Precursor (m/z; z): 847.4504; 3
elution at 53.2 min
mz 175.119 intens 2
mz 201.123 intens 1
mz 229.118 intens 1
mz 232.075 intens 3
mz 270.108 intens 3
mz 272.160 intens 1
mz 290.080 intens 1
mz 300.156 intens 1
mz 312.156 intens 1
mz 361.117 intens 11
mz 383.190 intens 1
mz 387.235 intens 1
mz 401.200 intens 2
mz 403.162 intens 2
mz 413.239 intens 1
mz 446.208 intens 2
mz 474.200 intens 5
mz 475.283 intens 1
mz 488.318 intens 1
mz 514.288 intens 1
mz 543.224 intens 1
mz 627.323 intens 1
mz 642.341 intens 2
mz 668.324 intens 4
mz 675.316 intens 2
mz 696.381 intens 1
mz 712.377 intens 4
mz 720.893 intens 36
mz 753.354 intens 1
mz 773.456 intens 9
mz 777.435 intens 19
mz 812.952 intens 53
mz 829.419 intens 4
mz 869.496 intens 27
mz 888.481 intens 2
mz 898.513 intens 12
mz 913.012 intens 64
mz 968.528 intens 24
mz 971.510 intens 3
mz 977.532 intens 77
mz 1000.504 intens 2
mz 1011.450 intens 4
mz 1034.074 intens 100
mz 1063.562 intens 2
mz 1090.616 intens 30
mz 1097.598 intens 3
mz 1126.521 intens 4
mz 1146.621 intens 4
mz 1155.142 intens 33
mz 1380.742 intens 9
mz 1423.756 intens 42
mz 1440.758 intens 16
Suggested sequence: AC(+57.02)EILESIAIPVNLEDRESLLR [99%]
Mods: carbamidomethylation on C2
Theoretical neutral mass: 2539.3316 Da
Precursor error: -0.9 ppm
Explained intensity: 88%
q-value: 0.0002
Precursor neutral mass: 2539.329 Da
Fragment matches:
y1+ 175.119
internal SI 201.123
b2+ 232.075
internal SIA 272.160
internal C(+57.02)E 290.080
b3+ 361.117
y6++ 387.235
internal ESIA 401.200
internal C(+57.02)EI 403.162
a4+ 446.208
b4+ 474.200
y4+ 488.318
internal PVNLED 668.324
y12-NH3++ 712.377
y12++ 720.893
y6+ 773.456
y13++ 777.435
y14++ 812.952
y15++ 869.496
y7+ 888.481
y16++ 913.012
y17-H2O++ 968.528
y17++ 977.532
y8-NH3+ 1000.504
y18++ 1034.074
y19++ 1090.616
y20-NH3++ 1146.621
y20++ 1155.142
y12-NH3+ 1423.756

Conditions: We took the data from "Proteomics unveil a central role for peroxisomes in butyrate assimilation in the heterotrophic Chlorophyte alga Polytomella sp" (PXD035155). Derived from Polytomella sp. SAG 198.80. Sample conditions: strain: SAG 198.80; material: cells; medium: HBP medium with butyrate (1 gC/L); time: exponential growth phase. Digestion was done with trypsin. Spectra from Q Exactive HF.